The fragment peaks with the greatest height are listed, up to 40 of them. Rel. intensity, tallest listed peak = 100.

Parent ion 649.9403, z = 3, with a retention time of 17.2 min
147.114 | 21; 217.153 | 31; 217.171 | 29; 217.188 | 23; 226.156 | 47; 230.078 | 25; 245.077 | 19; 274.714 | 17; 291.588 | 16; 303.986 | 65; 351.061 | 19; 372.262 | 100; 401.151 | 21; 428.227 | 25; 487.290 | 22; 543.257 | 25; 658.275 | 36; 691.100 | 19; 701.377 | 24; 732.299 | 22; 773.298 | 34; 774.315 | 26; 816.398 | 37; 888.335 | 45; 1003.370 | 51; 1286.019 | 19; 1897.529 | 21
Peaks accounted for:
- 147.114: y1
- 226.156: int. PK
- 245.077: int. ED
- 372.262: y3
- 428.227: b4
- 487.290: y4
- 543.257: b5
- 658.275: b6
- 701.377: y6
- 773.298: b7
- 816.398: y7
- 888.335: b8
- 1003.370: b9
Best match: RAAEDDDDDEDDVDPKK
Estimated confidence: confident
Mods: none
Elemental formula: C76H118N22O38
Share of listed intensity explained: 58%
Bonds covered: 11 of 16
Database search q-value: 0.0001
Protein: Prothymosin alpha-A (ptmaa, Q6NV32)
Protein positions: 84-100

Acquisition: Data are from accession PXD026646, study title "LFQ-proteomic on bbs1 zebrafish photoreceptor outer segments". Organism: Danio rerio. Protease used: trypsin. Acquisition: HCD on Q Exactive HF.